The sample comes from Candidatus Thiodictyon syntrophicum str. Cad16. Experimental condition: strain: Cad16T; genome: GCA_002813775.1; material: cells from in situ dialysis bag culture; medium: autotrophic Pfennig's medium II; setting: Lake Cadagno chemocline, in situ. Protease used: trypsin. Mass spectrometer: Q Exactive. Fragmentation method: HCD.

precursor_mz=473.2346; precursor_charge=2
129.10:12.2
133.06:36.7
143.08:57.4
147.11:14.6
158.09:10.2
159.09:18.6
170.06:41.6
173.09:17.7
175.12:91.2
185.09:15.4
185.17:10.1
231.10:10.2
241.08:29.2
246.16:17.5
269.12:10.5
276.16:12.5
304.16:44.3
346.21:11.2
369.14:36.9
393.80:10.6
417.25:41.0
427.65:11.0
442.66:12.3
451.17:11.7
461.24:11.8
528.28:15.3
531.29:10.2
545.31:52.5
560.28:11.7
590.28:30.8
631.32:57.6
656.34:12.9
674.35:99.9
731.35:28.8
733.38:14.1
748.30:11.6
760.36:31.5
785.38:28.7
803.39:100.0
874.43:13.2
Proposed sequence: AAEEQLER
How sure: 99%
PTMs: none; Elemental formula: C38H64N12O16; Calculated mass: 944.4563 Da; Mass error: -1.8 ppm; Cleavages seen: 7 of 7; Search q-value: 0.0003; From protein: Uncharacterized protein (THSYN_22205, A0A2K8UCR9); Location: 82-89; Precursor neutral mass: 944.455 Da
Peak identities: b2 at 143.08; y1-17 at 158.09; y1 at 175.12; y2 at 304.16; y3 at 417.25; y4-17 at 528.28; y4 at 545.31; y5-18 at 656.34; y5 at 674.35; y6-18 at 785.38; y6 at 803.39; y7 at 874.43